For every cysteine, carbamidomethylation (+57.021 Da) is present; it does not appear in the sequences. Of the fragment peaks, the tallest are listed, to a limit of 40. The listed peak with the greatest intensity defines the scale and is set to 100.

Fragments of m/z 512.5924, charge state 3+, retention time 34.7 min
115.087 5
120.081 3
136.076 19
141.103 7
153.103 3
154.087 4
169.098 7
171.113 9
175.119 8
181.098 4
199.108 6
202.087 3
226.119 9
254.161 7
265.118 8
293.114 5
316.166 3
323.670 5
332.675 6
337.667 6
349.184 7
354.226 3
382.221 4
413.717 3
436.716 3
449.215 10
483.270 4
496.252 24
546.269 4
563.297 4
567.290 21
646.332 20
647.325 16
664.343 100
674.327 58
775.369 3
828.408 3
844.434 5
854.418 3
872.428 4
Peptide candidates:
1) YERPQPTPAFSSR: very strong, 99%
Modified residues: none
Elemental formula: C68H102N20O21
Share of listed intensity explained: 88%
Source protein: Coiled-coil domain-containing protein 120 (CCDC120, Q96HB5)
Protein's organism: Homo sapiens
Order not shown by the fragments: Y1-E2, P6-T7
Fragment assignments: y6 at 664.343, b5 at 674.327, y4 at 496.252, y5 at 567.290, y6-H2O at 646.332, immonium Y at 136.076, b3 at 449.215, int. PQ at 226.119, int. PT-CO at 171.113, a2 at 265.118, y1 at 175.119, int. PA at 169.098, int. RP at 254.161, y3 at 349.184, int. PA-CO at 141.103, y6^2+ at 332.675, b5^2+ at 337.667, int. PT at 199.108, y8-H2O at 844.434, b2 at 293.114, y6-H2O^2+ at 323.670, b7 at 872.428, int. RPQ at 382.221, int. PT-H2O at 181.098, b4 at 546.269, b7-H2O at 854.418, immonium F at 120.081, int. PAF at 316.166, b7^2+ at 436.716

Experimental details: The sample derives from Homo sapiens. Note that fragmentation was by HCD.